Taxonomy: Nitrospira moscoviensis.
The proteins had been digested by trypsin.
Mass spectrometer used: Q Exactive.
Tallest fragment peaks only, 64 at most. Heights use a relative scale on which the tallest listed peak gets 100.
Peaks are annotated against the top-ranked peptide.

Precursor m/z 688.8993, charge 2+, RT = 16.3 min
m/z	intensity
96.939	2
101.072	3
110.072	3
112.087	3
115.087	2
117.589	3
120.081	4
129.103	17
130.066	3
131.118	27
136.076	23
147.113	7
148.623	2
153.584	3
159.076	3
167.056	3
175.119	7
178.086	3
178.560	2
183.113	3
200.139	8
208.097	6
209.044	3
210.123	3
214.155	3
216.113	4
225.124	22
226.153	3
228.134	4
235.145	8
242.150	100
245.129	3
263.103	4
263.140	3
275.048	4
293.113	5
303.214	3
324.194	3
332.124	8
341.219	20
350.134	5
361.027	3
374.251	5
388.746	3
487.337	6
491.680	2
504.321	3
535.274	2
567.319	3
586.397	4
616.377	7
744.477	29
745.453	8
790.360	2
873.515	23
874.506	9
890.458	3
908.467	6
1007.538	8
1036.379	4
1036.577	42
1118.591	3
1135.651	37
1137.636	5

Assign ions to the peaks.
242.150: b2
1036.577: y9
1135.651: y10
744.477: y7
136.076: immonium Y
873.515: y8
225.124: b2-NH3
341.219: b3
129.103: y1-H2O
200.139: int QV-CO
332.124: int YEG-H2O
235.145: int VY-CO
147.113: y1
487.337: y4
293.113: int YE
374.251: y3
350.134: int YEG
586.397: y5
228.134: int QV
214.155: a2
112.087: immonium R-NH3
159.076: int GT
263.140: int VY
101.072: immonium Q
324.194: b3-NH3
890.458: b8
303.214: y2

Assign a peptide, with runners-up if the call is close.
1. IQVYEGTVIARK 99%

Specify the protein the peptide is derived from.
Large ribosomal subunit protein bL19 (rplS, A0A0K2GG95), residues 39 to 50.